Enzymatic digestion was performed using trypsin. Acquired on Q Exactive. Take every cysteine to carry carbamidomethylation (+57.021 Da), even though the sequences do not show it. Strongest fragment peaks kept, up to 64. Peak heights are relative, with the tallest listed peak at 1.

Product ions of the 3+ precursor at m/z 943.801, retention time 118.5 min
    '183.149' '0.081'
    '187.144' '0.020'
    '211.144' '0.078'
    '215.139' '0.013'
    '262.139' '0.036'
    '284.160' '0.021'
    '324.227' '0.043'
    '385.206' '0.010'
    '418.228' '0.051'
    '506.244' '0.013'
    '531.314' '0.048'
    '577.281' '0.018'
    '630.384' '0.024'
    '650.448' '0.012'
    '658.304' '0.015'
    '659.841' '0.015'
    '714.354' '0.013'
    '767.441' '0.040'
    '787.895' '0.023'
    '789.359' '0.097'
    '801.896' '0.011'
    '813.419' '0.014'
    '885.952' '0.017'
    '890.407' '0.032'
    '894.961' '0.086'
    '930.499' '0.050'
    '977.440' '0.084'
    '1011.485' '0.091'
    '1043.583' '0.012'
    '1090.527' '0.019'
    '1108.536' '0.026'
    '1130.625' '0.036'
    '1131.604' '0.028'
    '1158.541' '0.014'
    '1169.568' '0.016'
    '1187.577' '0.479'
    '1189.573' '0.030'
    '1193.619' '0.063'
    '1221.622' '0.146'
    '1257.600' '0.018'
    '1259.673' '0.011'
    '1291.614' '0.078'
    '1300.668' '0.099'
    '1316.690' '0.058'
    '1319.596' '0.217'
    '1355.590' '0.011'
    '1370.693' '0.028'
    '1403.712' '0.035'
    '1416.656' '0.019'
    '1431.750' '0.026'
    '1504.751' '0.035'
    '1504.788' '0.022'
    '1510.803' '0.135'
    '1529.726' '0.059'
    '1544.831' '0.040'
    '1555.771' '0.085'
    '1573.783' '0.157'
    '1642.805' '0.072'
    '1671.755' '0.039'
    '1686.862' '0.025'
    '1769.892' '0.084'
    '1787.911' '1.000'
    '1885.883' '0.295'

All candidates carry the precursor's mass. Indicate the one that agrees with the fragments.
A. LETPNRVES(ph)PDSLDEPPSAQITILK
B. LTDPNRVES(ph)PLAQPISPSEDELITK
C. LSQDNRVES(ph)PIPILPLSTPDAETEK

C, that is, LSQDNRVES(ph)PIPILPLSTPDAETEK.

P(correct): 99%
Matched peaks:
  324.227 int. IPI
  506.244 y4
  577.281 y5
  659.841 b12-H3PO4^2
  714.354 b6
  789.359 y7
  813.419 b7
  890.407 y8
  977.440 y9
  1011.485 b9-H3PO4
  1090.527 y10
  1108.536 b10-H3PO4
  1169.568 y11-H2O
  1187.577 y11
  1221.622 b11-H3PO4
  1300.668 y12
  1319.596 b11
  1416.656 b12
  1431.750 b13-H3PO4
  1510.803 y14
  1529.726 b13
  1544.831 b14-H3PO4
  1642.805 b14